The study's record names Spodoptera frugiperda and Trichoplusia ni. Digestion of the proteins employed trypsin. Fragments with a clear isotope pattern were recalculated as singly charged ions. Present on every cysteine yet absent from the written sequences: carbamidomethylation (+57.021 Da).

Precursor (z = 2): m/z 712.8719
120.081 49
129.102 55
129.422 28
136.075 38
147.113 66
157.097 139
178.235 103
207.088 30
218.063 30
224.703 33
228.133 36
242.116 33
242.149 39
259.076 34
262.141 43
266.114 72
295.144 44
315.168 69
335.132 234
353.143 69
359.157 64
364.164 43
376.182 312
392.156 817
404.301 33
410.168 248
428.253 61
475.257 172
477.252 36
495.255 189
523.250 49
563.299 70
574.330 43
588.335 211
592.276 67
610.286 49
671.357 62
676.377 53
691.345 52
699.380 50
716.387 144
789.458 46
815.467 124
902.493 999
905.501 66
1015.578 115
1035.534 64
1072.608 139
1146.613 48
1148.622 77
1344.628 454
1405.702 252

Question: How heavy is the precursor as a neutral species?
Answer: Neutral mass = 2 × (m/z − 1.00728) = 1423.729 Da.

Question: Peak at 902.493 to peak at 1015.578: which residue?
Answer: That is a gap of 113.085, so it matches leucine or isoleucine (L/I) (residue mass 113.084).

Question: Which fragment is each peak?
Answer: 147.113 y1+, 262.141 y2+, 376.182 y3+, 475.257 y4+, 588.335 y5+, 716.387 y6+, 815.467 y7+, 902.493 y8+, 1015.578 y9+, 1072.608 y10+, 266.114 b3+, 353.143 b4+, 410.168 b5+, 523.250 b6+, 610.286 b7+, 129.102 y1-H2O+, 359.157 y3-NH3+, 699.380 y6-NH3+, 335.132 b4-H2O+, 392.156 b5-H2O+, 592.276 b7-H2O+, 691.345 b8-H2O+, 495.255 a6+, 228.133 int. VQ, 242.116 int. GPS, 242.149 int. QL, 315.168 int. SVQ, 428.253 int. ISVQ

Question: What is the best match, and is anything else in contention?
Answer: [-17.0265]-QGPSGISVQLVNDK
Confidence: firm, 99%

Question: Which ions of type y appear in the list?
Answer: y1, y2, y3, y4, y5, y6, y7, y8, y9 and y10.